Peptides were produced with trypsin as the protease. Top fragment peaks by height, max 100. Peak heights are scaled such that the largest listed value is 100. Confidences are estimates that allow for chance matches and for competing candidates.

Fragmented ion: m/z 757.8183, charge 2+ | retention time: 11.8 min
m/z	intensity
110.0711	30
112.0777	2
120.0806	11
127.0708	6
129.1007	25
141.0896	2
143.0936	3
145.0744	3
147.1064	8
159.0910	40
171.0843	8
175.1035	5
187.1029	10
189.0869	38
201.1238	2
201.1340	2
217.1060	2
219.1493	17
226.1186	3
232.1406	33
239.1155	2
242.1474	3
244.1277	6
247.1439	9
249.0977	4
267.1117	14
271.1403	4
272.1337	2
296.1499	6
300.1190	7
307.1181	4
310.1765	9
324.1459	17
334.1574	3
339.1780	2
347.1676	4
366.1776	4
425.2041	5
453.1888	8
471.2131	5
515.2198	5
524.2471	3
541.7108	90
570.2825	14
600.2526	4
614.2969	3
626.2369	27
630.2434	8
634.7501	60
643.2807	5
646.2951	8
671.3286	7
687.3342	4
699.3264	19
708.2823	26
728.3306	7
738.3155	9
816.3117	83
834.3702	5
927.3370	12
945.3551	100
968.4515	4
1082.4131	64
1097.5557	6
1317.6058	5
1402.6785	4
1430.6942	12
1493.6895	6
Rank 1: VFWHEGEN[Ammonia-loss]GEDGR, 70%
Peak assignments:
110.07	immonium H
120.08	immonium F
159.09	immonium W
219.15	a2
232.14	y2
247.14	b2
296.15	internal WH-CO
307.12	y6-NH3 2+
324.15	internal WH
334.16	internal FW
347.17	y3
453.19	internal WHE
471.21	internal FWH
515.22	y5-H2O
541.71	y10 2+
570.28	b4
600.25	internal FWHE
626.24	y11-NH3 2+
630.24	y6
634.75	y11 2+
671.33	a5
699.33	b5
708.28	y12 2+
816.31	y8
927.34	y9-H2O
945.36	y9
1082.41	y10